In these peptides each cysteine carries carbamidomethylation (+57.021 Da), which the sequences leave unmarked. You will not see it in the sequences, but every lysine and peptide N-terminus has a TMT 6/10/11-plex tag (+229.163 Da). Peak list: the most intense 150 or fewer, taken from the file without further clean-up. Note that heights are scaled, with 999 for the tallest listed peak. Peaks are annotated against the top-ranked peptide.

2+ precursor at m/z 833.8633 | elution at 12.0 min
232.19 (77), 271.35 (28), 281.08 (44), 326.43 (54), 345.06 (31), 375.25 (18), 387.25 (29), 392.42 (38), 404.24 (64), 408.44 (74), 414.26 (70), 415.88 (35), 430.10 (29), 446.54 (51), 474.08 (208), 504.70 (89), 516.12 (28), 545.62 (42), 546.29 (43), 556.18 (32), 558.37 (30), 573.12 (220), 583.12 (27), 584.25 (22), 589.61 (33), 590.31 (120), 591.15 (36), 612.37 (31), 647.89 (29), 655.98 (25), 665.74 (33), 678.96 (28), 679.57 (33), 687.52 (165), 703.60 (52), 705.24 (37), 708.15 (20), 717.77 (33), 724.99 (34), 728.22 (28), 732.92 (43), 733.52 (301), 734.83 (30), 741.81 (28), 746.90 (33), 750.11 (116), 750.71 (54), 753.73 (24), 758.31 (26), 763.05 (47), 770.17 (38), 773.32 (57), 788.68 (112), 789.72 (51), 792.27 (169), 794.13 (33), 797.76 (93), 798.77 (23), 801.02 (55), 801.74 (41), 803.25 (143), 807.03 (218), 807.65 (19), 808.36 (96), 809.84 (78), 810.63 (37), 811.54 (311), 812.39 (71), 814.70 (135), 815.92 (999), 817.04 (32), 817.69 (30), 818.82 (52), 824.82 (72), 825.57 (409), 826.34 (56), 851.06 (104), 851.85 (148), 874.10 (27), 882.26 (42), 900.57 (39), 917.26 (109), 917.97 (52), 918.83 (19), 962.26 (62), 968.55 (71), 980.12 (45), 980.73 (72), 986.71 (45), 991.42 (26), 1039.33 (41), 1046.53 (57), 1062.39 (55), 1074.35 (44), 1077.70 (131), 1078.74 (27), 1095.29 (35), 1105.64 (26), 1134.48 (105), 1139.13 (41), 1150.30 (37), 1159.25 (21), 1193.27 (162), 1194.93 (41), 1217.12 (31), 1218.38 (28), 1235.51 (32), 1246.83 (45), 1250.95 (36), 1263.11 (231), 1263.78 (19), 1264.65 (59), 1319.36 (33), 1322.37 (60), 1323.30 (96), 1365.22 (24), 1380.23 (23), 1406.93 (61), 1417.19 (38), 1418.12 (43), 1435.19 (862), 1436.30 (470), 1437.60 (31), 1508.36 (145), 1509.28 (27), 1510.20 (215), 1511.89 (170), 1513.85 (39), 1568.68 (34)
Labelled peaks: 590.31 -> y6+ | 750.11 -> y7+ | 851.06 -> y8+ | 980.12 -> y9+ | 1193.27 -> y11+ | 1322.37 -> y12+ | 345.06 -> b1+ | 474.08 -> b2+ | 573.12 -> b3+ | 815.92 -> b5+ | 917.26 -> b6+ | 1134.48 -> b8+ | 1435.19 -> b11+ | 516.12 -> y5-NH3+ | 962.26 -> y9-H2O+ | 825.57 -> prec-NH3++ | 591.15 -> y6+ M+1 | 817.04 -> b5+ M+1 | 1436.30 -> b11+ M+1
Candidate sequences:
#1 DEVNETCGEGDGR, 0.99
Mods: only the fixed ones
Monoisotopic mass: 1665.7103 Da
Precursor mass error: +1.0 ppm
Matched intensity: 39%
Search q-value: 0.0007
Order not shown by the fragments: E9-D11, G12-R13

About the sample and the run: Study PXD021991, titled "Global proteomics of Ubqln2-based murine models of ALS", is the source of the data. The study covers Homo sapiens and Mus musculus. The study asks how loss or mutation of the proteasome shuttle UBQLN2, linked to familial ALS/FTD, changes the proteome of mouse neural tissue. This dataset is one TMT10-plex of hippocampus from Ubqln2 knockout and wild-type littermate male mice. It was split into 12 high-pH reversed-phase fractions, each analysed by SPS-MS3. The sample: material: hippocampus; tmt channels: Ubqln2 knockout and wild type littermates mixed; method: TMT10-plex SPS-MS3, Orbitrap Fusion; fraction: 3. Proteolysis: trypsin. Fragmented using CID. Fragment masses are of low resolution, good to about 0.5 m/z.